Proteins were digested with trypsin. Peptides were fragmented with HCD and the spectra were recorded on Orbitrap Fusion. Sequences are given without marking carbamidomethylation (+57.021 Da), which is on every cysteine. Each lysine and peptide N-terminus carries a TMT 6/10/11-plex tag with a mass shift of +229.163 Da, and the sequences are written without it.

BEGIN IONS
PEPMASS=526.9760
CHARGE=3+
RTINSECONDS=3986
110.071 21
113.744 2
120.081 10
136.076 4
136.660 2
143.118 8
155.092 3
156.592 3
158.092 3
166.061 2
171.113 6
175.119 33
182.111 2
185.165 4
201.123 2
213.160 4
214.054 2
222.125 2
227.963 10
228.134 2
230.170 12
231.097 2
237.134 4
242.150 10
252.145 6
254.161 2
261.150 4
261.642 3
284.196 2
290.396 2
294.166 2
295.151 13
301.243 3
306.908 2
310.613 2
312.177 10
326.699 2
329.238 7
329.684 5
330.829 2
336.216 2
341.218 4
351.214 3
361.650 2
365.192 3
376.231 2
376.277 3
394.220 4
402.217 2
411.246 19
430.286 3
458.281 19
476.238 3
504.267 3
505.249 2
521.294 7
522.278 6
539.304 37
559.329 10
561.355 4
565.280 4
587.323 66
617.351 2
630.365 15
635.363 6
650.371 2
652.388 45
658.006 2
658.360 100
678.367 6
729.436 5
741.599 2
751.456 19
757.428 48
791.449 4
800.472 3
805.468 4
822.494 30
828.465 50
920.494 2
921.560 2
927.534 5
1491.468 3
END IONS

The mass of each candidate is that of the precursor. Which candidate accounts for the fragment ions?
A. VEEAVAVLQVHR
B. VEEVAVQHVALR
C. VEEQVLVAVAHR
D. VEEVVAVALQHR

Answer A: VEEAVAVLQVHR.

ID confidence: confident, 99%
Labelled peaks: b4 658.360, b3 587.323, b6 828.465, b5 757.428, y5 652.388, y4 539.304, y1 175.119, y7 822.494, Imm-H 110.071, b2 458.281, y3 411.246, y6 751.456, a4 630.365, y2-NH3 295.151, tag ion 230.170, a3 559.329, internal LQ 242.150, y2 312.177, internal AV-CO 143.118, b1 329.238, y4-H2O 521.294, internal AV 171.113, y5-NH3 635.363, y4-NH3 522.278, a5 729.436, b7 927.534, internal VLQ 341.218, internal VH 237.134, internal VL-CO 185.165, internal VL 213.160, y7-NH3 805.468, y3-NH3 394.220, y4-NH3²⁺ 261.642, internal QVH 365.192, a6 800.472, a1 301.243, a2 430.286, y2²⁺ 156.592, y1-NH3 158.092, y8 921.560, y6²⁺ 376.231, y5²⁺ 326.699, internal AVL 284.196, internal QV 228.134, y2-H2O 294.166